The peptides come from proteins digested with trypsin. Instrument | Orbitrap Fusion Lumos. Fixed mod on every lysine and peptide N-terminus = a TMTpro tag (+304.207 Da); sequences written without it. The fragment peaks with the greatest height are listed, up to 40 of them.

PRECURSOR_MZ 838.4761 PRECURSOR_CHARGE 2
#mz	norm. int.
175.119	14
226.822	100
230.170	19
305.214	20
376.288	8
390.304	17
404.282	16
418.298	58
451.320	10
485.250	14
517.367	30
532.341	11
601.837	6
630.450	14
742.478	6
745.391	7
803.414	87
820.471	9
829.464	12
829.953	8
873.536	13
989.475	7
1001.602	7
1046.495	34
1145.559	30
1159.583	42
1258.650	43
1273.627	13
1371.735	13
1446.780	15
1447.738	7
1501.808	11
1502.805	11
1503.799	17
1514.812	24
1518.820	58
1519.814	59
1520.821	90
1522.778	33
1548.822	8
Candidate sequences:
- LVIGADGANSWLR, 0.99
Elemental formula: C69[13C]7H123N19[15N]2O21; Bond coverage: 7 of 12; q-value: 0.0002; Precursor neutral mass: 1674.938 Da; Residues the ladder does not order: A5-D6, G7-A8, N9-L12
Peak annotations: 175.119 y1 | 803.414 y7 | 989.475 y9 | 1046.495 y10 | 1159.583 y11 | 1258.650 y12 | 418.298 b1 | 517.367 b2 | 630.450 b3 | 873.536 b6 | 1001.602 b8 | 390.304 a1 | 829.464 parent-H2O²⁺ | 305.214 cleaved tag
Likely co-fragmented peptide: VQPLFSTDFYR, 2+, precursor 838.95. Ions: 485.250 y3 | 532.341 b2 | 742.478 b4 | 1145.559 y9 | 1273.627 y10